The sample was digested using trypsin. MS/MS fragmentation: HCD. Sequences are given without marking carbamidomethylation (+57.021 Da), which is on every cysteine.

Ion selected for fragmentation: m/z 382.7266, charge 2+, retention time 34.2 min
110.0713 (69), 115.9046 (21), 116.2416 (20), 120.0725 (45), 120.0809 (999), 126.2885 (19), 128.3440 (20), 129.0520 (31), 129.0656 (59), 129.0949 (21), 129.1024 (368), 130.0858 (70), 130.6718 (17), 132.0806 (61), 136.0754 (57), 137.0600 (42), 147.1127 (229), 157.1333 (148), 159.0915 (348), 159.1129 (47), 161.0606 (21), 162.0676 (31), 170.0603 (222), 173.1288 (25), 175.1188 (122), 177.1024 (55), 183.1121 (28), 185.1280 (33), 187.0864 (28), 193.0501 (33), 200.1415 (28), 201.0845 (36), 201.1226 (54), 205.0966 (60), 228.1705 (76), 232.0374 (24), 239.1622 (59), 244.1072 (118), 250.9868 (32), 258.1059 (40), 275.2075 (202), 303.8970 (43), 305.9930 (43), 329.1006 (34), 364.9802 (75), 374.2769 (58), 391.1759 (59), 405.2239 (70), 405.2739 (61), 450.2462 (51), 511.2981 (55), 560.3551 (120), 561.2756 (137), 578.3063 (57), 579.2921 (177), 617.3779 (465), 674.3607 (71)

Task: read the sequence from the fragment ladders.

The uncharged mass of the precursor at m/z 382.7266 (2+) is 763.439 Da.

y ladder as read from the C-terminus, with water plus a proton (19.018) as the base:
y1 147.1127: +128.0949 = K
y2 275.2075: +128.0948 = K
y3 374.2769: +99.0694 = V
y4 560.3551: +186.0782 = W
y5 617.3779: +57.0228 = G
Difference between MH+ and the last y ion: 147.07 = F

b series from the N-terminal end, starting value H+ (1.007):
b2 205.0966: +204.0893 = a gap that could be F + G
b3 391.1759: +186.0793 = W
MH+ less water exceeds the last b ion by 355.26, corresponding to a gap, left open

So the match is FGWVKK, and its mass works out to 763.438 Da.

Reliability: 98%
Fragment ions:
120.08	immonium F
617.38	y5
129.10	y1-H2O
159.09	immonium W
147.11	y1
275.21	y2
560.36	y4
244.11	internal GW
228.17	internal VK
130.09	y1-NH3
205.10	b2
391.18	b3
374.28	y3
177.10	a2
187.09	b2-H2O